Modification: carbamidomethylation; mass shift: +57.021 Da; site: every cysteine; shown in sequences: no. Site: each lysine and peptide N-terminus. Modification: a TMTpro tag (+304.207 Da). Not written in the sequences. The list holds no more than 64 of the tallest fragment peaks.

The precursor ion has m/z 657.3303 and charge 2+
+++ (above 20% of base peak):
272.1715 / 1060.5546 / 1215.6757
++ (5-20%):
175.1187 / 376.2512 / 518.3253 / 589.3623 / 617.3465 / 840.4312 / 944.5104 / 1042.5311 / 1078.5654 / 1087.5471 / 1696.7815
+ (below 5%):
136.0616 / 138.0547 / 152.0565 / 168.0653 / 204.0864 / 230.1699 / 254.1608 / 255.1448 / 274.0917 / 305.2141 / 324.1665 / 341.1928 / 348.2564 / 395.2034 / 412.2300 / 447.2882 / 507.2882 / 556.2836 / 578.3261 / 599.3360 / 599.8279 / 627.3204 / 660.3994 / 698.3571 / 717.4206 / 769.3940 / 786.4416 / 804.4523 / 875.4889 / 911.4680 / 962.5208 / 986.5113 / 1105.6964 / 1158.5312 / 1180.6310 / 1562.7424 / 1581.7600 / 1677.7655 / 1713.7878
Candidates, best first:
1. AAAAAGSAS(ph)PR (prob. 0.99)
Modifications: phosphorylation on S9
Molecular formula: C45[13C]7H90N15[15N]2O20P
Calculated mass: 1312.6461 Da
Error: -0.1 ppm
Share of listed intensity explained: 26%
Organism: Mus musculus
Precursor neutral mass: 1312.646 Da
Order not fixed by the main ion series: none
Peak assignments: y1 at 175.1187; y2-H2O at 254.1608; y2-NH3 at 255.1448; y2 at 272.1715; tag ion at 305.2141; y3-H3PO4 at 341.1928; a1 at 348.2564; b1 at 376.2512; y4-H3PO4 at 412.2300; b2 at 447.2882; b3 at 518.3253; y6-H3PO4 at 556.2836; b4 at 589.3623; y7-H3PO4 at 627.3204; b5 at 660.3994; y8-H3PO4 at 698.3571; b6 at 717.4206; y9-H3PO4 at 769.3940; b7-H2O at 786.4416; b7 at 804.4523; y10-H3PO4 at 840.4312; b8 at 875.4889; b9-H3PO4 at 944.5104

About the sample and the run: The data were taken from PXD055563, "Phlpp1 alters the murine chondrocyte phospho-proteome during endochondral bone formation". The sample was obtained from Mus musculus. Conditions of this sample: material: chondrocytes; extract: phosphopeptide enriched (Fe-NTA); fraction: 02. The protein sample was treated with trypsin for digestion. The instrument was Orbitrap Fusion Lumos.